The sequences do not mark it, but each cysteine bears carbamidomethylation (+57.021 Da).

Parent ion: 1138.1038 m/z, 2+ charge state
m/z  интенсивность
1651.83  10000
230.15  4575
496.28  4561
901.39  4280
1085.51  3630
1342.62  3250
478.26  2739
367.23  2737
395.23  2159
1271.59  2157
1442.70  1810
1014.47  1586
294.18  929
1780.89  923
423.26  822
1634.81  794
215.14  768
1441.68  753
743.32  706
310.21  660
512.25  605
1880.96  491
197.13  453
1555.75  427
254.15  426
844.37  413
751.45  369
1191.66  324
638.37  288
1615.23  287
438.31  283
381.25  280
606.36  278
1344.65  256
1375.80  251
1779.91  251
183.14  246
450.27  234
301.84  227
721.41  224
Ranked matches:
1. (pyro)-QGIITKPIVAWAIGTCASMFK, 0.99
Mods: cyclisation to pyroglutamate on the N-terminus
Molecular formula: C105H167N25O27S2
Error: +1.1 ppm
Intensity explained: 89%
Backbone bonds with an ion: 14 of 20
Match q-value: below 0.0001
Fragment annotation: y(2) +FK (294.18) | y(4) +SM (512.25) | y(6) +CA (743.32) | y(7) +T (844.37) | y(8) +G (901.39) | y(9) +I (1014.47) | y(10) +A (1085.51) | y(11) +W (1271.59) | y(12) +A (1342.62) | y(13) +V (1441.68) | y(15) +PI (1651.83) | y(16) +K (1779.91) | y(17) +T (1880.96) | b(4) (395.23) | b(5) +T (496.28) | b(7) +KP (721.41) | y(15)-NH3 (1634.81) | b(5)-H2O (478.26) | b(6)-H2O (606.36) | a(3) (254.15) | a(4) (367.23) | internal IT-H2O (197.13) | internal IT (215.14) | internal TK (230.15) | internal PIV (310.21) | internal PIVA (381.25) | internal KPIV (438.31) | internal PIVAWA (638.37)

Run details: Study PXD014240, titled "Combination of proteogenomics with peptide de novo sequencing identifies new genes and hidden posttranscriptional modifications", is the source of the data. Source organism: Sordaria macrospora. Conditions of this sample: strain: R19027 (wild type); genotype: wild type; genome: PRJNA391581; material: mycelium; time: 7 days; medium: BMM liquid medium; method: trypsin digestion, pH 8. The proteins underwent trypsin digestion.